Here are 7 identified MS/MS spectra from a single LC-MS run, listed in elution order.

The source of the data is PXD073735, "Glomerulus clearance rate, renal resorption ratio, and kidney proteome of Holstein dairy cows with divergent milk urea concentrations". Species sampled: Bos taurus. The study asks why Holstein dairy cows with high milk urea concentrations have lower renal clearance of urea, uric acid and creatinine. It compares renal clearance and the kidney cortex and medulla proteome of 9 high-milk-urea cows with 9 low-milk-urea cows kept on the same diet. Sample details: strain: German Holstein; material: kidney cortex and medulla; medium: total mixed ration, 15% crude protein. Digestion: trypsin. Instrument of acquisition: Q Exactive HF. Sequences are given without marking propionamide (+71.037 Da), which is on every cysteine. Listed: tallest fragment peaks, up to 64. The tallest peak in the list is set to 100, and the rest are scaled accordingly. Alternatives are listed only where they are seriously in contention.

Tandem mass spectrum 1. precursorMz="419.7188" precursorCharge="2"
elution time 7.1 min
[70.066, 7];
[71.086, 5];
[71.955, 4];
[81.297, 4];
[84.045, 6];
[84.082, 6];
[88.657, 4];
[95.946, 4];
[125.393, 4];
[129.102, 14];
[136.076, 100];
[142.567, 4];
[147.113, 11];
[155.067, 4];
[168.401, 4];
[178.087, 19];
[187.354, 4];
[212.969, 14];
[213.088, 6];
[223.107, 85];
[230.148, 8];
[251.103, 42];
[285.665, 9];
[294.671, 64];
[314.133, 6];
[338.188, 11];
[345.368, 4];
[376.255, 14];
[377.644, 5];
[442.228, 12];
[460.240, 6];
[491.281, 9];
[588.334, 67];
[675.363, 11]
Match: YSPDTKK (very high, 98%)
Marked peaks:
* 70.066 = imm P
* 84.082 = imm K-NH3
* 129.102 = y1-H2O+
* 136.076 = imm Y
* 147.113 = y1+
* 213.088 = internal PD
* 223.107 = a2+
* 230.148 = internal TK
* 251.103 = b2+
* 285.665 = y5-H2O++
* 294.671 = y5++
* 314.133 = internal PDT
* 338.188 = y6++
* 376.255 = y3+
* 442.228 = internal PDTK
* 491.281 = y4+
* 588.334 = y5+
* 675.363 = y6+

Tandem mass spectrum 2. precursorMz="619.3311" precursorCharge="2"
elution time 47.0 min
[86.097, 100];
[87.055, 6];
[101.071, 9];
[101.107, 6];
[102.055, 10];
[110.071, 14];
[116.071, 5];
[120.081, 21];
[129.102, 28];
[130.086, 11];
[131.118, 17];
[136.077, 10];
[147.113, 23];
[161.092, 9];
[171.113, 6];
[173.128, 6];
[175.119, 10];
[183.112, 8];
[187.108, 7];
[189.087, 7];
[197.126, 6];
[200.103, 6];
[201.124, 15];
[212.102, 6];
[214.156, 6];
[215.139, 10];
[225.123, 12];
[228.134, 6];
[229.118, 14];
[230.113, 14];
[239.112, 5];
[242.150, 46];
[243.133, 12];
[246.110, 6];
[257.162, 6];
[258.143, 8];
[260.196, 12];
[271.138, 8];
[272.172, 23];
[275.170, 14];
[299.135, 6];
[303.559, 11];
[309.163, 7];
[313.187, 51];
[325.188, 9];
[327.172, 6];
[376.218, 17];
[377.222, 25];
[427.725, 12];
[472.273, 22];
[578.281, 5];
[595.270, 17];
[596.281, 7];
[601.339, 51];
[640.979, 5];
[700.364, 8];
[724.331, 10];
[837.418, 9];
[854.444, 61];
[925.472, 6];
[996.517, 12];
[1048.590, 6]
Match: LQAAPGPMPDLK (very high, 99%)
Marked peaks:
* 86.097 = imm L/I
* 101.071 = imm Q
* 101.107 = imm K
* 129.102 = y1-H2O+
* 130.086 = y1-NH3+
* 147.113 = y1+
* 200.103 = internal QA
* 201.124 = internal DL-CO
* 214.156 = a2+
* 225.123 = b2-NH3+
* 229.118 = internal DL
* 242.150 = b2+
* 260.196 = y2+
* 271.138 = internal QAA
* 313.187 = b3+
* 427.725 = y8++
* 472.273 = y4+
* 700.364 = y6+
* 837.418 = y8-NH3+
* 854.444 = y8+
* 925.472 = y9+
* 996.517 = y10+

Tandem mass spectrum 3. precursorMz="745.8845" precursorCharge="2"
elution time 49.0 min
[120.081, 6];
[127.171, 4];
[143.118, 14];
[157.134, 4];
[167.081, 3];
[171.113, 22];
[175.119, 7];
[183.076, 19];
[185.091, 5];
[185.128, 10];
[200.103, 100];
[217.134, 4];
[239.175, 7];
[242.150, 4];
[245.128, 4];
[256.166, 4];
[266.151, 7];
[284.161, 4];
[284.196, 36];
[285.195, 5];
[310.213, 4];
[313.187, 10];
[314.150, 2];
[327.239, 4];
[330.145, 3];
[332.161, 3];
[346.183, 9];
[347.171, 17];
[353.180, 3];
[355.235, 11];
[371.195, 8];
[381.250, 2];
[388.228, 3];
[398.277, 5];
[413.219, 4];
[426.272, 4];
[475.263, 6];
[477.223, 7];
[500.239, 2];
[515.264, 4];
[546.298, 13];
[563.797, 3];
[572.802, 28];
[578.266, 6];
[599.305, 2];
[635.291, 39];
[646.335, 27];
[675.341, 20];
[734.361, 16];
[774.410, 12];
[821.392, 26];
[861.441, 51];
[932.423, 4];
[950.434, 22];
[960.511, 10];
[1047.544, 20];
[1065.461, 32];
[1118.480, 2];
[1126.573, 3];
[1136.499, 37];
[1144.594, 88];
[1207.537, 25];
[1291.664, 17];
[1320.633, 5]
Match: AQFPSVSVEASGGVR (very high, 99%)
Marked peaks:
* 120.081 = imm F
* 167.081 = internal PS-H2O
* 175.119 = y1+
* 183.076 = b2-NH3+
* 185.091 = internal PS
* 200.103 = b2+
* 217.134 = internal FP-CO
* 245.128 = internal FP
* 266.151 = internal PSV-H2O
* 284.161 = internal PSV
* 314.150 = internal FPS-H2O
* 330.145 = b3-NH3+
* 332.161 = internal FPS
* 347.171 = b3+
* 371.195 = internal PSVS
* 388.228 = y4+
* 475.263 = y5+
* 515.264 = y11-H2O++
* 546.298 = y6+
* 563.797 = y12-H2O++
* 572.802 = y12++
* 599.305 = internal PSVSVE
* 646.335 = y13++
* 675.341 = y7+
* 774.410 = y8+
* 861.441 = y9+
* 960.511 = y10+
* 1047.544 = y11+
* 1144.594 = y12+
* 1291.664 = y13+
Probable second peptide in the scan: GILAADESVGTMGNR (2+, m/z 745.87): b2+ 171.113, b3+ 284.196, y3+ 346.183, b4+ 355.235, b5+ 426.272, y4+ 477.223, y6+ 635.291, y7+ 734.361, y8+ 821.392, y9+ 950.434, y10+ 1065.461, y11+ 1136.499, y12+ 1207.537

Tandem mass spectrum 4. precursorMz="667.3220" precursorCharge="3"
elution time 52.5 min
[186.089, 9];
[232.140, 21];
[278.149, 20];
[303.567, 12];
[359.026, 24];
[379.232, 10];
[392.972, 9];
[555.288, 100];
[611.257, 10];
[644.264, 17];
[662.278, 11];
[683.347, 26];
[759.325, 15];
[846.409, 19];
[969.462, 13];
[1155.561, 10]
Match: QGPDYTPPIANYQPPEGR (high, 90%)
Marked peaks:
* 186.089 = b2+
* 232.140 = y2+
* 278.149 = y5++
* 379.232 = internal PPIA
* 555.288 = y5+
* 644.264 = b6-H2O+
* 662.278 = b6+
* 683.347 = y6+
* 759.325 = b7+
* 846.409 = y7+
* 969.462 = b9+

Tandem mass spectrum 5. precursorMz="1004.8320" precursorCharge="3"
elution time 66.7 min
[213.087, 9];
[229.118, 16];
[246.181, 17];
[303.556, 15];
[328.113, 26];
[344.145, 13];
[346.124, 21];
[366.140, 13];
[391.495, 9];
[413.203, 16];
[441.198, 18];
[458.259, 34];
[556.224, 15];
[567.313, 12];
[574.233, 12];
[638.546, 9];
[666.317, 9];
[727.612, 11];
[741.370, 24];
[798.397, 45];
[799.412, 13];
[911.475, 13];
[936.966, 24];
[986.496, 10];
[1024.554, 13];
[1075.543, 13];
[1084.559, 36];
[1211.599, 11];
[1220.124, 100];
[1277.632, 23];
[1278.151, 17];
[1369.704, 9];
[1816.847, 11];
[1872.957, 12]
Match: ETDLDPSSPVVGPQHNTVDILGPGEPDVK (high, 90%)
Marked peaks:
* 213.087 = b2-H2O+
* 229.118 = internal DL
* 246.181 = y2+
* 328.113 = b3-H2O+
* 344.145 = internal DLD
* 346.124 = b3+
* 413.203 = internal LDPS
* 441.198 = b4-H2O+
* 458.259 = y4+
* 556.224 = b5-H2O+
* 567.313 = internal PSSPVV
* 574.233 = b5+
* 741.370 = y7+
* 798.397 = y8+
* 911.475 = y9+
* 936.966 = y18++
* 986.496 = y19++
* 1024.554 = y10+
* 1075.543 = y21-H2O++
* 1084.559 = y21++
* 1211.599 = y24-NH3++
* 1220.124 = y24++
* 1277.632 = y25++
* 1872.957 = y18+

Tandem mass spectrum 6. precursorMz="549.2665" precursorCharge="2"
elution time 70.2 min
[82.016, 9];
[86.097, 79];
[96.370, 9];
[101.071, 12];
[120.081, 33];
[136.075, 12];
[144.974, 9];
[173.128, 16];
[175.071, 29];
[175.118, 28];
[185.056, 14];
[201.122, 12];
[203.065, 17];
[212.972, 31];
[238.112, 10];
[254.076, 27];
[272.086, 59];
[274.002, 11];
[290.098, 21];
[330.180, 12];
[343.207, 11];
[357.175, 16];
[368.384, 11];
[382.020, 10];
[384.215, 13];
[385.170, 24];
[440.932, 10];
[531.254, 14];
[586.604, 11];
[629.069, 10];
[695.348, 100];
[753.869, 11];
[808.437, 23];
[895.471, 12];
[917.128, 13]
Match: DSSLFPFER (very high, 99%)
Marked peaks:
* 86.097 = imm L/I
* 120.081 = imm F
* 173.128 = internal SL-CO
* 175.071 = a2+
* 175.118 = y1+
* 185.056 = b2-H2O+
* 201.122 = internal SL
* 203.065 = b2+
* 272.086 = b3-H2O+
* 290.098 = b3+
* 385.170 = b4-H2O+
* 531.254 = y4-NH3+
* 695.348 = y5+
* 808.437 = y6+
* 895.471 = y7+

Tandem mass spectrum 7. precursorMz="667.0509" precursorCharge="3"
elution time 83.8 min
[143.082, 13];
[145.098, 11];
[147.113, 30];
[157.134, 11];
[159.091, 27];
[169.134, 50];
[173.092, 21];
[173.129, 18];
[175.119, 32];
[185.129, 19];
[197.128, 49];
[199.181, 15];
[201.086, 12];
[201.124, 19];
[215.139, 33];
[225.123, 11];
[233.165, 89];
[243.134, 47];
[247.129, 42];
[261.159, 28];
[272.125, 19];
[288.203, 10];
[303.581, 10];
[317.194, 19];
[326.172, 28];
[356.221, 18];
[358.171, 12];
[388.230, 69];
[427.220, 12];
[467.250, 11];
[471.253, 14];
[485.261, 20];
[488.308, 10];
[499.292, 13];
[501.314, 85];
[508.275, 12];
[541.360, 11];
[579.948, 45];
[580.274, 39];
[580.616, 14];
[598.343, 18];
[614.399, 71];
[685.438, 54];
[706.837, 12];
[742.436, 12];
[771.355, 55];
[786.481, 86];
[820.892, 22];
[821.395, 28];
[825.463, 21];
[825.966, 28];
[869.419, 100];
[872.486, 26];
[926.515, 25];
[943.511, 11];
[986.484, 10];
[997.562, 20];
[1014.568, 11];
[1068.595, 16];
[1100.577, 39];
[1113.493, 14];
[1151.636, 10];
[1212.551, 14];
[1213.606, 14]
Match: KVSLLGWSDGGITALIAAAR (high, 90%)
Marked peaks:
* 159.091 = imm W
* 175.119 = y1+
* 317.194 = y3+
* 388.230 = y4+
* 485.261 = b9-NH3++
* 501.314 = y5+
* 614.399 = y6+
* 685.438 = y7+
* 786.481 = y8+
* 1100.577 = b11+